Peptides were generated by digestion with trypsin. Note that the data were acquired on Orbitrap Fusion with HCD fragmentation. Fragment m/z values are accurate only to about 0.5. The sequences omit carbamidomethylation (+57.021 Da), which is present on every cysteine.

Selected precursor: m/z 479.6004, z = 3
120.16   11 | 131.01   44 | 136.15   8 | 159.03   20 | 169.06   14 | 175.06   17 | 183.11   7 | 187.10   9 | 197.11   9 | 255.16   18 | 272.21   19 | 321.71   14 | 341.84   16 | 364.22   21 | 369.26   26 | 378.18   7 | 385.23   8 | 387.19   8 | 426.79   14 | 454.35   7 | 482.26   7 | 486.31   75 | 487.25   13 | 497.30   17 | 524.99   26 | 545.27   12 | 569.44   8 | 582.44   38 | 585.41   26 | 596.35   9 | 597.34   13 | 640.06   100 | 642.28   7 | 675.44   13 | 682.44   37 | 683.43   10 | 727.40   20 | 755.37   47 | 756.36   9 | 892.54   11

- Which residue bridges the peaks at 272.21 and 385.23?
  Here the gap is 113.02, a match for leucine or isoleucine (L/I) with its residue mass of 113.08.

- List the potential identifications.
    SADDRPLPVTLPR - confident

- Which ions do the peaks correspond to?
  131.01 a2
159.03 b2
175.06 y1
255.16 y2-NH3
272.21 y2
321.71 b6++
341.84 y6++
369.26 b7-H2O++
378.18 b7++
385.23 y3
426.79 b8++
486.31 y4
487.25 y4 isotope
524.99 y9++
545.27 b5
582.44 y10++
585.41 y5
640.06 y11++
642.28 b6
675.44 y12++
682.44 y6
683.43 y6 isotope
755.37 b7
756.36 b7 isotope
892.54 y8